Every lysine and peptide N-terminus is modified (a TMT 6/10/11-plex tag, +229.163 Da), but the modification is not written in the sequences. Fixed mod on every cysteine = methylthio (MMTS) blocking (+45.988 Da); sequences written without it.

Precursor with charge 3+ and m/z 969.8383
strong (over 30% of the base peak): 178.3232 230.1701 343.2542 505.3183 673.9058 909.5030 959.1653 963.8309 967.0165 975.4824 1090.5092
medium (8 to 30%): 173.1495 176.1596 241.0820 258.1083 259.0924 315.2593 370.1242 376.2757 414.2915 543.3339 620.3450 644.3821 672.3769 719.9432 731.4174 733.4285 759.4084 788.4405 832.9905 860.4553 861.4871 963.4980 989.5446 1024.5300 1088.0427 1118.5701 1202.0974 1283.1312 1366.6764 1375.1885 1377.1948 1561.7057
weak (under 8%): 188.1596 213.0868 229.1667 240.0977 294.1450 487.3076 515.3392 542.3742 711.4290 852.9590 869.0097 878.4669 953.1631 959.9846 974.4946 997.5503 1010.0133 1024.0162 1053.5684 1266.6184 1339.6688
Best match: LAQ[-17.0265]ESTM[+15.9949]DVENDKQQLDEK
Est. probability: 0.65
Lower-ranked matches: other, probability 0.35
Measured neutral mass: 2906.493 Da
Peak assignments: 230.1701 intact tag, 673.9058 y7(2+), 963.8309 prec-18(3+), 505.3183 y2, 343.2542 b1, 376.2757 y1, 414.2915 b2, 315.2593 a1, 620.3450 y3, 733.4285 y4, 1202.0974 b17(2+), 788.4405 y9(2+), 861.4871 y5, 241.0820 int. Q[-17.0265]E, 731.4174 y8(2+), 989.5446 y6, 1283.1312 y18(2+), 1024.5300 y13-18(2+), 1088.0427 b15(2+), 1118.5701 y15-18(2+), 1561.7057 b12, 959.9846 b13(2+), 852.9590 y10(2+), 213.0868 int. Q[-17.0265]E-28, 1024.0162 b14(2+), 1266.6184 b18(2+), 487.3076 y2-18

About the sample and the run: Source species: Mus musculus. Proteolytic enzyme: trypsin. Instrument: Orbitrap Fusion Lumos.